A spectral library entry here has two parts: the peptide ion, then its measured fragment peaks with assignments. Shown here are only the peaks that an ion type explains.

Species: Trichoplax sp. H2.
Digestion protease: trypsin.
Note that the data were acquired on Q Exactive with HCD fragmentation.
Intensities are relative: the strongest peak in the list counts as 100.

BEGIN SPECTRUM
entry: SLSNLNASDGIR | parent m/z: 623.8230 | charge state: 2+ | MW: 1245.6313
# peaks
	[86.097 72] = immonium L/I
	[87.056 5] = immonium N
	[88.040 5] = immonium D
	[158.091 7] = y1-NH3
	[173.128 100] = a2
	[175.118 31] = y1
	[185.055 6] = SD-H2O internal
	[201.122 49] = b2
	[202.082 19] = SN internal
	[203.066 5] = SD internal
	[228.134 4] = NL internal
	[270.140 4] = b3-H2O
	[288.202 4] = y2
	[315.167 6] = LSN internal
	[345.224 27] = y3
	[460.248 5] = y4
	[515.276 6] = b5
	[547.281 5] = y5
	[618.318 13] = y6
	[715.333 4] = y7-NH3
	[732.361 52] = y7
	[845.436 18] = y8
	[1046.512 22] = y10
END SPECTRUM
ID confidence: 0.99

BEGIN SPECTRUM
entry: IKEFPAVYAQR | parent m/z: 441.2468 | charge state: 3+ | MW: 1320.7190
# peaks
	[101.071 4] = immonium Q
	[102.055 4] = immonium E
	[112.088 2] = immonium R-NH3
	[120.081 79] = immonium F
	[136.076 100] = immonium Y
	[141.102 3] = PA-CO internal
	[158.092 3] = y1-NH3
	[169.097 7] = PA internal
	[175.119 28] = y1
	[207.113 13] = YA-CO internal
	[235.107 7] = YA internal
	[263.139 3] = VY internal
	[269.143 3] = y4 2+
	[286.150 3] = y2-NH3
	[303.177 7] = y2
	[308.179 4] = b5 2+
	[374.214 44] = y3
	[445.208 3] = EFPA internal
	[518.294 3] = b4
	[537.277 68] = y4
	[636.343 18] = y5
	[686.385 9] = b6
	[707.381 3] = y6
	[785.452 2] = b7
END SPECTRUM
ID confidence: 0.99

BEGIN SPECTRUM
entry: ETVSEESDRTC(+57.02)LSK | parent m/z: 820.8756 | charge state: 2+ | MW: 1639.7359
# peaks
	[129.102 49] = y1-H2O
	[130.086 44] = y1-NH3
	[133.042 8] = immonium C(cam)
	[147.113 52] = y1
	[199.070 22] = SE-H2O internal
	[203.102 33] = a2
	[213.087 94] = b2-H2O
	[216.134 14] = y2-H2O
	[217.082 13] = SE internal
	[231.097 52] = b2
	[234.144 100] = y2
	[312.154 45] = b3-H2O
	[330.167 8] = b3
	[346.126 9] = SEE internal
	[347.226 23] = y3
	[399.187 11] = b4-H2O
	[507.258 12] = y4
	[656.291 24] = y11 2+
	[697.320 7] = y12-NH3 2+
	[705.832 34] = y12 2+
	[756.355 26] = y13 2+
	[764.406 32] = y6
	[811.874 83] = p-H2O 2+
	[812.371 97] = p-NH3 2+
	[879.433 8] = y7
	[966.470 29] = y8
	[1078.469 9] = y9-NH3
	[1095.521 13] = y9
	[1224.553 25] = y10
	[1276.527 8] = b11-H2O
	[1294.526 10] = b11
	[1311.587 52] = y11
	[1312.585 56] = y11 13C
	[1379.612 10] = a12
	[1407.614 25] = b12
	[1410.648 11] = y12
END SPECTRUM
ID confidence: 0.99

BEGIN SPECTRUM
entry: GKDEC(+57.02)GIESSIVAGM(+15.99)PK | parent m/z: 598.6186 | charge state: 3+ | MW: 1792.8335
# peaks
	[84.045 10] = immonium E-H2O
	[84.081 9] = immonium K-NH3
	[86.097 100] = immonium L/I
	[101.072 2] = AG-CO internal
	[102.055 10] = immonium E
	[129.065 2] = AG internal
	[129.102 21] = y1-H2O
	[143.118 10] = GI-CO internal
	[147.113 3] = y1
	[171.112 7] = GI internal
	[186.124 7] = b2
	[226.155 10] = y2-H2O
	[228.134 3] = VAG internal
	[244.165 36] = y2
	[309.667 3] = y6 2+
	[375.170 2] = VAGM(+15.99) internal
	[384.224 3] = y4-CH4SO
	[431.191 3] = y4-NH3
	[448.222 29] = y4
	[455.260 14] = y5-CH4SO
	[519.259 31] = y5
	[554.329 21] = y6-CH4SO
	[618.328 35] = y6
	[647.243 2] = b6
	[731.411 3] = y7
	[760.329 6] = b7
	[818.442 3] = y8
	[1063.439 3] = b10
END SPECTRUM
ID confidence: 0.99

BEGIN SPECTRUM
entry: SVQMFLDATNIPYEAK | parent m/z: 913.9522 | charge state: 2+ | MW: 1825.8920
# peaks
	[129.102 6] = y1-H2O
	[136.075 8] = immonium Y
	[147.112 6] = y1
	[159.112 27] = a2
	[187.108 21] = b2
	[218.150 19] = y2
	[260.104 5] = QM internal
	[261.124 7] = PY internal
	[297.154 6] = b3-H2O
	[315.166 44] = b3
	[329.180 9] = y3-H2O
	[390.165 9] = PYE internal
	[400.221 4] = ATNI internal
	[446.206 6] = b4
	[459.727 6] = y8-NH3 2+
	[607.310 100] = y5
	[720.391 6] = y6
	[821.384 7] = b7
	[918.446 33] = y8-NH3
	[935.475 7] = y8
	[1006.521 6] = y9
	[1121.541 21] = y10
	[1234.634 8] = y11
END SPECTRUM
ID confidence: 0.99

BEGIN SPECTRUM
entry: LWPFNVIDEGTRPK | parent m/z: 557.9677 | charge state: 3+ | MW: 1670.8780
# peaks
	[84.044 5] = immonium E-H2O
	[84.081 8] = immonium K-NH3
	[86.096 100] = immonium L/I
	[87.055 3] = immonium N
	[102.055 6] = immonium E
	[120.080 13] = immonium F
	[129.102 7] = y1-H2O
	[147.112 3] = y1
	[159.091 23] = immonium W
	[186.123 10] = NV-CO internal
	[214.117 6] = NV internal
	[217.132 45] = PF-CO internal
	[226.153 2] = y2-H2O
	[229.115 2] = ID internal
	[244.164 10] = y2
	[245.073 2] = DE internal
	[245.127 27] = PF internal
	[262.117 9] = FN internal
	[272.174 57] = a2
	[300.169 29] = b2
	[315.175 2] = GTR internal
	[335.185 4] = y6-H2O 2+
	[344.192 2] = y6 2+
	[359.169 50] = PFN internal
	[361.186 3] = FNV internal
	[400.266 2] = y3
	[458.238 30] = PFNV internal
	[564.801 5] = y10 2+
	[571.322 4] = PFNVI internal
	[638.334 8] = y11 2+
	[669.363 3] = y6-H2O
	[670.351 2] = y6-NH3
	[677.858 2] = y12-H2O 2+
	[678.348 4] = y12-NH3 2+
	[686.347 4] = PFNVID internal
	[686.860 36] = y12 2+
	[687.367 41] = y6
	[757.402 2] = b6
	[784.389 2] = y7-H2O
	[785.377 2] = y7-NH3
	[802.400 28] = y7
	[915.483 22] = y8
	[1014.547 5] = y9
	[1128.597 4] = y10
END SPECTRUM
ID confidence: 0.98